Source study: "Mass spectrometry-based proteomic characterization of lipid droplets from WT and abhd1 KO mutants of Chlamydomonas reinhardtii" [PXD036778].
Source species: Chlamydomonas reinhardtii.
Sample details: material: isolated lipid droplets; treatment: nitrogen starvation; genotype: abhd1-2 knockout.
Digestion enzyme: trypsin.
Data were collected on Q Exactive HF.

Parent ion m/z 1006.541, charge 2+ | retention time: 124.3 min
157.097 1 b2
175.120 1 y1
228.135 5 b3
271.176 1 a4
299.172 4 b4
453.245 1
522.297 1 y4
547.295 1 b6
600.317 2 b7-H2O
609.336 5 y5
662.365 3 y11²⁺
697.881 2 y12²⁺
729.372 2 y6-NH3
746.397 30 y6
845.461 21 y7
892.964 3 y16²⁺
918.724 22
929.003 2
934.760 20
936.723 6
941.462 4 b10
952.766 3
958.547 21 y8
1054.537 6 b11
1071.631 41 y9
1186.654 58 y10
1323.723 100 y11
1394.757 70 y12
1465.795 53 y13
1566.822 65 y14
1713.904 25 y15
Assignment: GVAAFTAAHDLLVHSALYR (high)
Chemical formula: C92H142N26O25
Calculated mass: 2011.0639 Da
Intensity explained: 90%
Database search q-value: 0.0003
Neutral mass: 2011.067 Da
Order not shown by the fragments: G1-V2, A16-Y18